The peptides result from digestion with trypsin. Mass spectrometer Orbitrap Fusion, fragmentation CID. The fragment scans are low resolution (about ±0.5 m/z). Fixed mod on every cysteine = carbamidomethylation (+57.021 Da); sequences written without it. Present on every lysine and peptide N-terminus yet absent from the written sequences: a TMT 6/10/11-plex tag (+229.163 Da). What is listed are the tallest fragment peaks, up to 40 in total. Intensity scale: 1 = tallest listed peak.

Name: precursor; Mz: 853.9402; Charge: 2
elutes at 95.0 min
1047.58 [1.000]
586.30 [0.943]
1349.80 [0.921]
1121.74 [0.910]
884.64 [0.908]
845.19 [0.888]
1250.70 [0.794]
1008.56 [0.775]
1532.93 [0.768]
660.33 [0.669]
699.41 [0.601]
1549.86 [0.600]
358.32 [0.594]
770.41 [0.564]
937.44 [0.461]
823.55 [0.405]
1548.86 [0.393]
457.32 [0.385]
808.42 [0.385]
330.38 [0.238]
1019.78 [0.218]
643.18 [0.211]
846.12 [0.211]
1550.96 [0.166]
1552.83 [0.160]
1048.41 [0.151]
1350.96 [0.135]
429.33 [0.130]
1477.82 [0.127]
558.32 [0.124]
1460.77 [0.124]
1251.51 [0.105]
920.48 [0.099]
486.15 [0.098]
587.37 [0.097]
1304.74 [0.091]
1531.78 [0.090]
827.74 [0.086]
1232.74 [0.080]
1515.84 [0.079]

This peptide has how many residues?
12 residues.

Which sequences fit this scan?
QVELANYPCIDR [0.99]

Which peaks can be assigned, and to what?
mz,ion
330.38,a1
358.32,b1
429.33,a2
457.32,b2
558.32,a3
586.30,b3
587.37,b3+i
660.33,y5
699.41,b4
770.41,b5
823.55,y6
845.19,precursor-H2O(2+)
884.64,b6
920.48,y7-NH3
937.44,y7
1008.56,y8
1047.58,b7
1048.41,b7+i
1121.74,y9
1232.74,y10-H2O
1250.70,y10
1251.51,y10+i
1304.74,b9
1349.80,y11
1350.96,y11+i
1515.84,b11-NH3
1532.93,b11

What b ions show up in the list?
b1, b2, b3, b4, b5, b6, b7, b9 and b11.

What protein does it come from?
77 kDa echinoderm microtubule-associated protein (PAPYR_3191, A0ABQ8UN01), residues 612 to 623.

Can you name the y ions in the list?
y5, y6, y7, y8, y9, y10 and y11.

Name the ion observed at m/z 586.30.
m/z 586.30 is due to b3, that is, the first 3 residues (QVE), charge 1+.